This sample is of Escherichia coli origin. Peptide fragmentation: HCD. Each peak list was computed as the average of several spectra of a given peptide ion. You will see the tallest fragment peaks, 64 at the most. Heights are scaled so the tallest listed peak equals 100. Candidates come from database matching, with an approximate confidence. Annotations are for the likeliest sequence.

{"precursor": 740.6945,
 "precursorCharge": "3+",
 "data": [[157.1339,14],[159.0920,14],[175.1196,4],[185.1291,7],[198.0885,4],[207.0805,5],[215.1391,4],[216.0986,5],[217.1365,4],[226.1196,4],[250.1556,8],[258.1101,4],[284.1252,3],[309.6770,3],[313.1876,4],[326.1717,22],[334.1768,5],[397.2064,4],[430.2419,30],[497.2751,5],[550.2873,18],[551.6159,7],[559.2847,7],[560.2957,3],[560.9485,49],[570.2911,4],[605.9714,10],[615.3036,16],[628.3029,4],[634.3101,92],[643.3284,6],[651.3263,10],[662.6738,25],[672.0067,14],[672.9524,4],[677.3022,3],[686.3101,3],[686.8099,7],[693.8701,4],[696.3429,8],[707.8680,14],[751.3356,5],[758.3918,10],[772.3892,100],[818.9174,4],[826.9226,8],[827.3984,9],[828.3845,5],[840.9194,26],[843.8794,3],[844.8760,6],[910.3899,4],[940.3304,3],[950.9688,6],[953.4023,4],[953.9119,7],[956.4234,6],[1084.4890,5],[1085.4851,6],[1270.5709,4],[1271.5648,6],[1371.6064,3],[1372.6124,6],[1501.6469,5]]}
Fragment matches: 207.0805 = y2 | 550.2873 = b9^2 | 651.3263 = b11^2 | 707.8680 = b12^2 | 772.3892 = b13^2 | 840.9194 = b14^2 | 950.9688 = b16^2 | 843.8794 = y15-NH3^2 | 334.1768 = internal YGI
Hits:
- FRGREPQLDAMLEHYGIMG | 0.90
Elemental formula: C97H150N28O28S2 | Share of listed intensity explained: 27% | Order not shown by the fragments: F1-D9, A10-M11, Y15-G16, M18-G19